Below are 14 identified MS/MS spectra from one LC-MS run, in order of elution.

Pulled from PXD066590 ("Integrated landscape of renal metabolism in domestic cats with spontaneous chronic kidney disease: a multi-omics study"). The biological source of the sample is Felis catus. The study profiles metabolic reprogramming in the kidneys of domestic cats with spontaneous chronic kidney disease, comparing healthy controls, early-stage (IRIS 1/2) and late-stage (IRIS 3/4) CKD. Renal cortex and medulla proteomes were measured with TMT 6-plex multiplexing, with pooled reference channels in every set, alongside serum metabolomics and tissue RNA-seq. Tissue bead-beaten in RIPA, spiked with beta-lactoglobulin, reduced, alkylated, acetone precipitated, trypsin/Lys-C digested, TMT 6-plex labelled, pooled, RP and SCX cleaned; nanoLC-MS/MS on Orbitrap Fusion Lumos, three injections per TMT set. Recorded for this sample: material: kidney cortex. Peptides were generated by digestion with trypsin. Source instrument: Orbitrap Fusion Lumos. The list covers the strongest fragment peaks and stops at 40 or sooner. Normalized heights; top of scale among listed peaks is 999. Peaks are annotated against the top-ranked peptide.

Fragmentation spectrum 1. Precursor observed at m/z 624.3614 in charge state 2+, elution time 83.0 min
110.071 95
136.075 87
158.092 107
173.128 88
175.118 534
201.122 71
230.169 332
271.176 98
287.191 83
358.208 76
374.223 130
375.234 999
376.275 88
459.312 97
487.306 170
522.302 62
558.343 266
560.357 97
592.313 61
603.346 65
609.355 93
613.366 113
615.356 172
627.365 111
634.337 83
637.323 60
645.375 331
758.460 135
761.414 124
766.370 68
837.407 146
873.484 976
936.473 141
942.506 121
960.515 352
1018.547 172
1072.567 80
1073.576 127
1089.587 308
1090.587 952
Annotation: y3 (375.234), b7 (873.484), y1 (175.118), b8 (960.515), tag ion (230.169), b5 (645.375), b4 (558.343), precursor-H2O^2+ (615.356), b3 (487.306), b6 (758.460), b2 (374.223), y7 (761.414), b8-H2O (942.506), b5-H2O (627.365), y1-NH3 (158.092), y2-NH3 (271.176), a3 (459.312), internal SL-CO (173.128), b1 (287.191), y3-NH3 (358.208), internal SL (201.122), y5 (603.346)
Rank 1: [TMT6plex]-GSLASLDSLR - almost certain

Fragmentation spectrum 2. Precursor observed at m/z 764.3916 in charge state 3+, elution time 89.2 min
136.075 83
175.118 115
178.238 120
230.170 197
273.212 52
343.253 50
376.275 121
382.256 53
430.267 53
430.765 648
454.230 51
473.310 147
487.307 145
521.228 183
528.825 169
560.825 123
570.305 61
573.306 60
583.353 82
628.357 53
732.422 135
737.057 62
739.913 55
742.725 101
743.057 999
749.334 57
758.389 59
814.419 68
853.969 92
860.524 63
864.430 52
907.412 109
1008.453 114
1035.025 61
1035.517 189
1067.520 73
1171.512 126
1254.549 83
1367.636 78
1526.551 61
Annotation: precursor-CH4SO^3+ (743.057), b4^2+ (430.765), tag ion (230.170), y3 (521.228), b5^2+ (487.307), y9 (1171.512), b6^2+ (560.825), y1 (175.118), y8 (1008.453), y7 (907.412), y10-CH4SO (1254.549), imm. Y (136.075), y11-CH4SO (1367.636), b4 (860.524), precursor-H2O^3+ (758.389), y5 (749.334)
Rank 1: [TMT6plex]-K[TMT6plex]GTDIM[Oxidation]YTGTLDC[Carbamidomethyl]WR - almost certain

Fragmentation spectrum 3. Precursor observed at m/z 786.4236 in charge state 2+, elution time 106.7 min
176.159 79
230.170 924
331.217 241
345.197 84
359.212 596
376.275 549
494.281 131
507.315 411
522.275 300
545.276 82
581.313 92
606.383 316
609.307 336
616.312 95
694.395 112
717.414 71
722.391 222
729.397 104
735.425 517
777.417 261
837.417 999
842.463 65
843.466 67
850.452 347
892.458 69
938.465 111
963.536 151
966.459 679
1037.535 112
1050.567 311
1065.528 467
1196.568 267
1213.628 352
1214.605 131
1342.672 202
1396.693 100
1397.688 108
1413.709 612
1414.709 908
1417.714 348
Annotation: b5 (837.417), tag ion (230.170), b6 (966.459), b1 (359.212), y1 (376.275), y4 (735.425), b7 (1065.528), y2 (507.315), y8 (1213.628), y5 (850.452), b3 (609.307), y3 (606.383), y7 (1050.567), b2 (522.275), b8 (1196.568), precursor-H2O^2+ (777.417), a1 (331.217), b4 (722.391), y6 (963.536), a2 (494.281), a4 (694.395), a7 (1037.535), a6 (938.465), a3 (581.313), y4-H2O (717.414)
Rank 1: [TMT6plex]-EYSLDEVMK[TMT6plex] - almost certain
Likely also present: [TMT6plex]-DAEALYTAMK[TMT6plex] (2+), giving b3 (545.276), b4 (616.312), b5 (729.397), y5 (842.463), b6 (892.458)

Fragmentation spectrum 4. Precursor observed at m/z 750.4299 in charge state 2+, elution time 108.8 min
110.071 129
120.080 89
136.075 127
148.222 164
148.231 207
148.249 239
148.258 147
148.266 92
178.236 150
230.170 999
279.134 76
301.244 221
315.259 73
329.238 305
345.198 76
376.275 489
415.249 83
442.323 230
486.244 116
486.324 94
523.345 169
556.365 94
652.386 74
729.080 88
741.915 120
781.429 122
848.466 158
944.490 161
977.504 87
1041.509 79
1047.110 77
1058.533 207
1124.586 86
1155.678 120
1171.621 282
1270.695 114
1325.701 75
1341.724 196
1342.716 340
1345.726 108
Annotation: tag ion (230.170), y1 (376.275), b1 (329.238), y7 (1171.621), b2 (442.323), a1 (301.244), y6 (1058.533), y2 (523.345), y5 (944.490), b5 (848.466), imm. Y (136.075), y4 (781.429), precursor-NH3^2+ (741.915), b3 (556.365), imm. F (120.080), b6 (977.504), b7 (1124.586), y6-NH3 (1041.509), y3 (652.386)
Rank 1: [TMT6plex]-VINYEEFK[TMT6plex] - almost certain

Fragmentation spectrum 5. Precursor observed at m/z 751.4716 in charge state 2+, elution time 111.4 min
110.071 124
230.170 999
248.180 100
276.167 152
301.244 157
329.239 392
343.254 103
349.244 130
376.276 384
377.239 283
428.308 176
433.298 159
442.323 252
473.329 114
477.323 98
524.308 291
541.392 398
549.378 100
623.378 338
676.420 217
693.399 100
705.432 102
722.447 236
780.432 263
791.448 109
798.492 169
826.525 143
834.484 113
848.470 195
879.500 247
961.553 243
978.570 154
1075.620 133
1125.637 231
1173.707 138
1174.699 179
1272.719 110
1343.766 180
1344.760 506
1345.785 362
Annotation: tag ion (230.170), b3 (541.392), b1 (329.239), y1 (376.276), y8 (961.553), y5 (676.420), y7 (848.470), b2 (428.308), y2 (433.298), a1 (301.244), b6 (826.525), y10 (1173.707), y6 (791.448)
Rank 1: [TMT6plex]-VVLIGDSGVGK[TMT6plex] - highly likely or [TMT6plex]-VLVLGDSGVGK[TMT6plex] - less likely
More than one peptide fits the precursor and some of the fragments.
Likely also present: [TMT6plex]-VVLQELSEK[TMT6plex] (2+), giving y4 (705.432), b5 (798.492), y5 (834.484), y7 (1075.620)

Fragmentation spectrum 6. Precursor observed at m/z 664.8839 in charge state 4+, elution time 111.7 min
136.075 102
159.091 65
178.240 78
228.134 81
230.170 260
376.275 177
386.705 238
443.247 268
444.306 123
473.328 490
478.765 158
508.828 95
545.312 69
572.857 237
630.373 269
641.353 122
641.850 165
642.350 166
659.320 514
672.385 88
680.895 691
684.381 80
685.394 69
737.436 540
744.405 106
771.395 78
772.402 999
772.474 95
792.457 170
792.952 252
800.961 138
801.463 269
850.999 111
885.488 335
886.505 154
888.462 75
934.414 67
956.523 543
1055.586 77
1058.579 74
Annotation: b6 (772.402), y8^2+ (680.895), b8 (956.523), y9^2+ (737.436), b5 (659.320), y2 (473.328), b7 (885.488), y7^2+ (630.373), y10^2+ (801.463), tag ion (230.170), y10-NH3^2+ (792.952), y6^2+ (572.857), y1 (376.275), y10-H2O^2+ (792.457), y4^2+ (444.306), y11^2+ (850.999), a6 (744.405), y5^2+ (508.828), y8-NH3^2+ (672.385), internal VQ (228.134), b9 (1055.586)
Rank 1: [TMT6plex]-DAGEGLLAVQITDQEGK[TMT6plex]PK[TMT6plex] - almost certain

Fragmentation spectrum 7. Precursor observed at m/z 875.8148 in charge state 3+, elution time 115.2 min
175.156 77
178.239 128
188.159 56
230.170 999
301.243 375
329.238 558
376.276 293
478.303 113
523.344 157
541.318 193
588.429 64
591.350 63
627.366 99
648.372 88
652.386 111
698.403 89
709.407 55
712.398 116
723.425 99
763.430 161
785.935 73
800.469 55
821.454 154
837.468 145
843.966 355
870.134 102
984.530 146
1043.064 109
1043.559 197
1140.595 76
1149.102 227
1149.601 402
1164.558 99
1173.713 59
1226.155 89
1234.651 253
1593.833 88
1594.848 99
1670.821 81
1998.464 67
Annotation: tag ion (230.170), b1 (329.238), y16^2+ isotope (1149.601), a1 (301.243), y1 (376.276), y16^2+ (1149.102), y14^2+ isotope (1043.559), b3 (541.318), y2 (523.344), b11^2+ (821.454), y6 (984.530), y5 (837.468), b9^2+ (712.398), b5^2+ (478.303), y3 (652.386), y14^2+ (1043.064), precursor-NH3^3+ (870.134), internal PDGK[TMT6plex] (627.366), y4 (723.425), internal K[TMT6plex]PEN (698.403), b8^2+ (648.372), y16-NH3^2+ (1140.595), b10^2+ (785.935), b7^2+ (591.350)
Rank 1: [TMT6plex]-VPDGK[TMT6plex]PENQFAFNAEFK[TMT6plex] - almost certain

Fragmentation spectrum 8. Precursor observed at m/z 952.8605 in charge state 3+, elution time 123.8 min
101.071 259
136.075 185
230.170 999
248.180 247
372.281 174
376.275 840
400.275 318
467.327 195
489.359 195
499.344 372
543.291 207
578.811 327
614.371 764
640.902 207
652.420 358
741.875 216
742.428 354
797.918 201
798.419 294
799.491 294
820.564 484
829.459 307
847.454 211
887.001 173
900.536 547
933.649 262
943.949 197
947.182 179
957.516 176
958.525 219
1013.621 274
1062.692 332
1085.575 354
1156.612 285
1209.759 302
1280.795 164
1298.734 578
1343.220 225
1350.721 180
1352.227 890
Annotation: tag ion (230.170), y1 (376.275), b4 (614.371), y3 (820.564), b3 (499.344), b8 (1085.575), b5 (742.428), y5 (1062.692), b2 (400.275), b6 (829.459), y6 (1209.759), b9 (1156.612), y4 (933.649), imm. Q (101.071), y7^2+ (640.902), y4^2+ (467.327), imm. Y (136.075), precursor-NH3^3+ (947.182), b7 (957.516), a2 (372.281), y7 (1280.795)
Rank 1: [TMT6plex]-GIVDQSQQAYQEAFEISK[TMT6plex]K[TMT6plex] - almost certain

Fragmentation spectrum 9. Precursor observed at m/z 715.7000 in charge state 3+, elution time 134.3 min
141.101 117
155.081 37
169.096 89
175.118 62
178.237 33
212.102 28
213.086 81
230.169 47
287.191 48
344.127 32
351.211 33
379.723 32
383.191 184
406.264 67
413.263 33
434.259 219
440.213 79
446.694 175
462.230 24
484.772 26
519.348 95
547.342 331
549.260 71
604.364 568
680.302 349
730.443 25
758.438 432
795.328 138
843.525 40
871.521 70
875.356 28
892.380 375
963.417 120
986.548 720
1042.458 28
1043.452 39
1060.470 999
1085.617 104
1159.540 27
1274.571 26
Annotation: y10 (1060.470), b8 (986.548), b4 (604.364), b6 (758.438), y8 (892.380), y6 (680.302), b3 (547.342), b2 (434.259), internal PGID (383.191), y8^2+ (446.694), y7 (795.328), y9 (963.417), internal PA-CO (141.101), b9 (1085.617), a3 (519.348), internal PA (169.096), internal PD (213.086), y5 (549.260), b7 (871.521), a2 (406.264), y1 (175.118), b1 (287.191), tag ion (230.169), a7 (843.525), y10-NH3 (1043.452), internal GP (155.081), internal PDM (344.127), y8-NH3 (875.356), internal GPG (212.102), y10-H2O (1042.458), y11 (1159.540), y12 (1274.571), a6 (730.443), y4 (462.230)
Rank 1: [TMT6plex]-GFIGPGIDVPAPDMSTGER - almost certain

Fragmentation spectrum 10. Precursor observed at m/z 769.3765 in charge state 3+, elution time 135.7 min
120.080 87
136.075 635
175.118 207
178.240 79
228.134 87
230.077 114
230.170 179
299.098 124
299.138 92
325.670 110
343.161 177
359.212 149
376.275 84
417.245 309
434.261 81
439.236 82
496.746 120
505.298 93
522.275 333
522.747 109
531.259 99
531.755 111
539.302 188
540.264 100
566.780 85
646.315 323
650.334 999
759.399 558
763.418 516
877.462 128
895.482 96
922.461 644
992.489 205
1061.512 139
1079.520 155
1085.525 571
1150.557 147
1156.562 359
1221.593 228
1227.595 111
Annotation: b3 (650.334), y7 (922.461), imm. Y (136.075), y8 (1085.525), y6 (759.399), b4 (763.418), y9 (1156.562), b2 (522.275), y5 (646.315), y3 (417.245), b9 (1221.593), y1 (175.118), b6 (992.489), tag ion (230.170), internal LND (343.161), b7 (1079.520), b1 (359.212), b8 (1150.557), b7-H2O (1061.512), b5 (877.462), internal ND (230.077), y10 (1227.595), internal LN (228.134)
Rank 1: [TMT6plex]-EYQLNDSAAYYLNDLER - almost certain

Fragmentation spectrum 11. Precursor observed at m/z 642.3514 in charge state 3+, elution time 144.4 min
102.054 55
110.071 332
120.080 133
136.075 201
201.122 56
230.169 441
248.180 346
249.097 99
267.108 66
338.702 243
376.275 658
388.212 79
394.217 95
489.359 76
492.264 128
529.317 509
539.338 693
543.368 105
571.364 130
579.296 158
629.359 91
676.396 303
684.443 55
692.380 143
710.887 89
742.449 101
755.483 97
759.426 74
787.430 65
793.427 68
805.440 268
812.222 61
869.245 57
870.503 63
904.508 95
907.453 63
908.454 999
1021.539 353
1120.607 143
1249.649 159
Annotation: b6 (908.454), y2 (539.338), y1 (376.275), tag ion (230.169), b7 (1021.539), imm. H (110.071), y3 (676.396), y4 (805.440), y3^2+ (338.702), imm. Y (136.075), b9 (1249.649), b3 (579.296), b8 (1120.607), b4 (692.380), imm. F (120.080), b2 (492.264), internal EH-H2O (249.097), y4-H2O^2+ (394.217), y5 (904.508), b5 (793.427), internal EH (267.108), y4-H2O (787.430), internal SL (201.122), imm. E (102.054)
Rank 1: [TMT6plex]-FDSLTDLVEHYK[TMT6plex] - almost certain

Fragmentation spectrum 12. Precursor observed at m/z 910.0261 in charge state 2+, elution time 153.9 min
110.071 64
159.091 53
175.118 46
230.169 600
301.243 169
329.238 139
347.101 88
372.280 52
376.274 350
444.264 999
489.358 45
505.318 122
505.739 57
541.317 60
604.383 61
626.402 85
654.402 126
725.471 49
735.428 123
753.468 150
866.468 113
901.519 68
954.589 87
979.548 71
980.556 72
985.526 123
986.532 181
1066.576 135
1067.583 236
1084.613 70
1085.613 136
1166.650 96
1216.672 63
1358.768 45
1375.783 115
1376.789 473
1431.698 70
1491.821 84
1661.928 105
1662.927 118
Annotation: b2 (444.264), tag ion (230.169), y1 (376.274), a1 (301.243), b5 (753.468), b1 (329.238), y7 (1066.576), b4 (654.402), y4 (735.428), y2 (505.318), y10 (1375.783), y5 (866.468), a4 (626.402), y6 isotope (980.556), y6 (979.548), b8 (1084.613), precursor-NH3^2+ (901.519), y3 (604.383), b3 (541.317), a5 (725.471), y10-NH3 (1358.768)
Rank 1: [TMT6plex]-VDPLVSLMMVEK[TMT6plex] - almost certain

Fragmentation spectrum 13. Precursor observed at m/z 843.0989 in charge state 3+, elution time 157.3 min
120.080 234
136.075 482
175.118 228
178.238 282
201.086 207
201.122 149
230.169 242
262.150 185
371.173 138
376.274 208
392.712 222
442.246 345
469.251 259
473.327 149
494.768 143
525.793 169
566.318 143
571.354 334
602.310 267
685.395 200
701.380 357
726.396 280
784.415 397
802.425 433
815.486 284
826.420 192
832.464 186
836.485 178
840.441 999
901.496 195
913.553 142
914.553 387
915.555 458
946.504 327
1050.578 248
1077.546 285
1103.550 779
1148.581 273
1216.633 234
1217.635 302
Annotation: b8 (1103.550), imm. Y (136.075), b5 (802.425), b5-H2O (784.415), b4 (701.380), y5 (571.354), y8 (946.504), b9 isotope (1217.635), y9 (1077.546), y10 (1148.581), b3 (602.310), tag ion (230.169), b9 (1216.633), imm. F (120.080), y1 (175.118), y6 (685.395), b6 (901.496), y7 (832.464), y2 (262.150), internal VT (201.122)
Rank 1: [TMT6plex]-GWEVTVSDLYAMNFNPVISR - almost certain

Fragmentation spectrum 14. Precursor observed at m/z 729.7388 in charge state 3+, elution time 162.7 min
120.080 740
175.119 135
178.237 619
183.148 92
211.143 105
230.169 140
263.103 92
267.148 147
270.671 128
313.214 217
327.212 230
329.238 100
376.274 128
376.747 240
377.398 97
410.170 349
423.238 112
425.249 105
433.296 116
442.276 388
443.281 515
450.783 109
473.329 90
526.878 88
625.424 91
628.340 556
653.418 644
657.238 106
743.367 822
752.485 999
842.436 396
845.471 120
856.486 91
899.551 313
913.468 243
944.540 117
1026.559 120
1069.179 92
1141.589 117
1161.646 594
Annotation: b5 (752.485), y7 (743.367), imm. F (120.080), b4 (653.418), b8 (1161.646), y6 (628.340), b2 (443.281), y8 (842.436), y4 (442.276), internal FFD (410.170), b6 (899.551), y9 (913.468), y3-H2O (327.212), tag ion (230.169), y1 (175.119), y10 (1026.559), y11 (1141.589), internal PI (211.143), y4-NH3 (425.249), b1 (329.238), internal FD (263.103), internal PI-CO (183.148), a4 (625.424)
Rank 1: [TMT6plex]-VNPIVFFDIAVDGEPLGR - almost certain